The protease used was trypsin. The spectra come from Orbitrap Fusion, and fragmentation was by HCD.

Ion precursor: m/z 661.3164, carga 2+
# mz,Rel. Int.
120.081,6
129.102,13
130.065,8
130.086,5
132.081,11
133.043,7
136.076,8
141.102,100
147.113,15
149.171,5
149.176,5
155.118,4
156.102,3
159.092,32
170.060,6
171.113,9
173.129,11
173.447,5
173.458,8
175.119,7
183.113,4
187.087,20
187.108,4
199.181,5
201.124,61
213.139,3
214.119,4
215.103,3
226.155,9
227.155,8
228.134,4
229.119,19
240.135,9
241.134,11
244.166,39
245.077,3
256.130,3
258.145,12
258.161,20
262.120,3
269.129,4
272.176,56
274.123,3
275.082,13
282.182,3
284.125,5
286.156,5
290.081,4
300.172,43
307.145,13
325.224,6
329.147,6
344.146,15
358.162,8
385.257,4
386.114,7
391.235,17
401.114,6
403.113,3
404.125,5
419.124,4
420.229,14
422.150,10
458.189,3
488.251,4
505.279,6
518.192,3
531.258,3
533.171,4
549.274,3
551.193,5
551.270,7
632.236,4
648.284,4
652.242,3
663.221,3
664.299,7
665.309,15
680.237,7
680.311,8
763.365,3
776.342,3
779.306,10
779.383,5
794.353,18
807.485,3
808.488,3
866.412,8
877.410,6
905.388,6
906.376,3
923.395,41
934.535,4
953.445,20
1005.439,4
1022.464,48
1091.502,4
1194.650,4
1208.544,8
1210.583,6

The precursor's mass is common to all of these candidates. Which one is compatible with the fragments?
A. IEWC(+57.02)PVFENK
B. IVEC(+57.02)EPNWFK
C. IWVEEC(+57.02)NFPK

Candidate C: IWVEEC(+57.02)NFPK. Match counts for b and y ions: 2 for A, 2 for B and 10 for C.

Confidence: near certain, 99%
Ion assignments:
| m/z | ion |
|---|---|
| 272.18 | a2 |
| 1022.46 | y8 |
| 300.17 | b2 |
| 923.40 | y7 |
| 244.17 | y2 |
| 159.09 | immonium W |
| 794.35 | y6 |
| 391.24 | y3 |
| 665.31 | y5 |
| 147.11 | y1 |
| 129.10 | y1-H2O |
| 422.15 | C(+57.02)NF internal |
| 226.16 | y2-H2O |
| 358.16 | VEE internal |
| 1208.54 | y9 |
| 386.11 | EC(+57.02)N-H2O internal |
| 133.04 | immonium C(cam) |
| 401.11 | EEC(+57.02)-H2O internal |
| 905.39 | y7-H2O |
| 505.28 | y4 |
| 120.08 | immonium F |
| 551.19 | EC(+57.02)NF internal |
| 404.13 | EC(+57.02)N internal |
| 130.09 | y1-NH3 |
| 1005.44 | y8-NH3 |
| 533.17 | EEC(+57.02)N internal |
| 419.12 | EEC(+57.02) internal |
| 488.25 | y4-NH3 |
| 648.28 | y5-NH3 |
| 518.19 | VEEC(+57.02) internal |
| 776.34 | y6-H2O |
| 906.38 | y7-NH3 |